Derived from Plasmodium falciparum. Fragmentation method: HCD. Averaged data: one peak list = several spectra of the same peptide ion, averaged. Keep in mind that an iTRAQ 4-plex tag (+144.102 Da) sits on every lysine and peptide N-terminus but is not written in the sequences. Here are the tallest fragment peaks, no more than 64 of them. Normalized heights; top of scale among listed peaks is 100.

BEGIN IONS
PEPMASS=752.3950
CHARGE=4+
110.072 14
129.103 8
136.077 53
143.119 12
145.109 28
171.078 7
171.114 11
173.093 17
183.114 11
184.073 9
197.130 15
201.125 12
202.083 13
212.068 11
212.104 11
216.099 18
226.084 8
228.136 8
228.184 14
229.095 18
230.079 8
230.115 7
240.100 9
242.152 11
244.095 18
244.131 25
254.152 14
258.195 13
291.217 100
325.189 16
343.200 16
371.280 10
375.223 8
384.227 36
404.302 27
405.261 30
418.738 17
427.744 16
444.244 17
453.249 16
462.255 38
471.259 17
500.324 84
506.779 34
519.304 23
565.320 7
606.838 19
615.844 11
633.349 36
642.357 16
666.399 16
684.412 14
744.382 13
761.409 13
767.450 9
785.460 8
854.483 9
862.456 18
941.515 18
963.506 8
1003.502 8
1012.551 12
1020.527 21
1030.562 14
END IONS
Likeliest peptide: ILEPSTSSAVTAAVVSNNTGTTQNNNK
Reliability: 99%
Monoisotopic mass: 3005.5509 Da | Matched intensity: 59% | Source protein: AP2/ERF domain-containing protein PFD0985w (PFD0985w, Q8I1N6) | Location: 1757-1783 | Taxon: Plasmodium falciparum
Identified fragments:
- 291.217: y1
- 405.261: y2
- 519.304: y3
- 633.349: y4
- 761.409: y5
- 862.456: y6
- 963.506: y7
- 1020.527: y8
- 258.195: b1
- 371.280: b2
- 500.324: b3
- 684.412: b5
- 785.460: b6
- 1030.562: b9
- 744.382: y5-NH3
- 1003.502: y8-NH3
- 666.399: b5-H2O
- 767.450: b6-H2O
- 854.483: b7-H2O
- 941.515: b8-H2O
- 1012.551: b9-H2O
- 143.119: int. AV-CO
- 171.114: int. AV
- 173.093: int. TA
- 183.114: int. VT-H2O
- 184.073: int. SN-H2O
- 201.125: int. VT
- 202.083: int. SN
- 212.104: int. TQ-H2O
- 216.099: int. NT
- 229.095: int. NN
- 230.115: int. TQ
- 242.152: int. AAV
- 244.131: int. TAA
- 343.200: int. AVTA
- 145.109: tag ion